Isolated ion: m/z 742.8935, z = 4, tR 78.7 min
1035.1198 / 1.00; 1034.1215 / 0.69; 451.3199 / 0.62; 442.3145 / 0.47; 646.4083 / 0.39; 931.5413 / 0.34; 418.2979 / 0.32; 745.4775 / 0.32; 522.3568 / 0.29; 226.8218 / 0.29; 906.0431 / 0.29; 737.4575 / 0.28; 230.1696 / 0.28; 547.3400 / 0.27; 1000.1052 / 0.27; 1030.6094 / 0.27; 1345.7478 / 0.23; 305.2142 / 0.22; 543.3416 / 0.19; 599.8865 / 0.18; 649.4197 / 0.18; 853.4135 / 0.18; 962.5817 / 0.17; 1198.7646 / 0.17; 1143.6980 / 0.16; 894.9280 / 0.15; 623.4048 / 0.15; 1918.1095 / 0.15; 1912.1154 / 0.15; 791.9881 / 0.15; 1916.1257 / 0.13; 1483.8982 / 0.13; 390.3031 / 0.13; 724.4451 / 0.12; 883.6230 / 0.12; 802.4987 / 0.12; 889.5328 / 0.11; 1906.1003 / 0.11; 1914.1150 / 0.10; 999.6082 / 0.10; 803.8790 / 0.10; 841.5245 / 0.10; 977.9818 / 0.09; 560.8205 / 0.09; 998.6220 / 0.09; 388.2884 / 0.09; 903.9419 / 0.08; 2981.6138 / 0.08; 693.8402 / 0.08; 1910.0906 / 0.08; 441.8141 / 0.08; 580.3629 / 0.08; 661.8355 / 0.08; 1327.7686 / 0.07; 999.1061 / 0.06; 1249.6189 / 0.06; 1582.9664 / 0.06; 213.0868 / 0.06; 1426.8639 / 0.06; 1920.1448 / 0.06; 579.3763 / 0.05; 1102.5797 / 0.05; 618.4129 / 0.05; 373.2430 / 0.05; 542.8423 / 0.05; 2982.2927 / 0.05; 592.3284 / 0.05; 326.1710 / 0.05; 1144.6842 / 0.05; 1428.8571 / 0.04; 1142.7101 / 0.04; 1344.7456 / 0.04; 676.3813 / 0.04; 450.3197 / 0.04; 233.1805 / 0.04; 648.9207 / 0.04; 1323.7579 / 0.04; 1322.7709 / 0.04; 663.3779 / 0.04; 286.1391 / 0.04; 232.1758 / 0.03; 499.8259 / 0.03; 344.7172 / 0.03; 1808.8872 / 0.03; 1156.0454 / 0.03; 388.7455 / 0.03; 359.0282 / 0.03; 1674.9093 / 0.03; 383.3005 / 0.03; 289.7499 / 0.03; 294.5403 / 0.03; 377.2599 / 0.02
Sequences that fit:
- [TMTpro]-TGELYAYM[Oxidation]HYGVTPDLLTTAK[TMTpro] (99%)
Modifications: a TMTpro tag on the N-terminus, oxidation on M8 and a TMTpro tag on K21
Molecular formula: C123[13C]14H212N26[15N]4O40S
Theoretical neutral mass: 2967.5549 Da
Observed mass: 2967.545 Da
Order not shown by the fragments: T1-E3, L4-Y7, Y10-G11, P14-L17
Marked peaks: {"305.2142": "intact tag", "451.3199": "y1", "522.3568": "y2", "592.3284": "b3", "623.4048": "y3", "693.8402": "b9++", "724.4451": "y4", "803.8790": "b11++", "853.4135": "b12++", "894.9280": "b13-H2O++", "903.9419": "b13++", "1102.5797": "b7", "1144.6842": "y8-H2O", "1249.6189": "b8"}

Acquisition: Digestion: trypsin. Run on Orbitrap Fusion Lumos.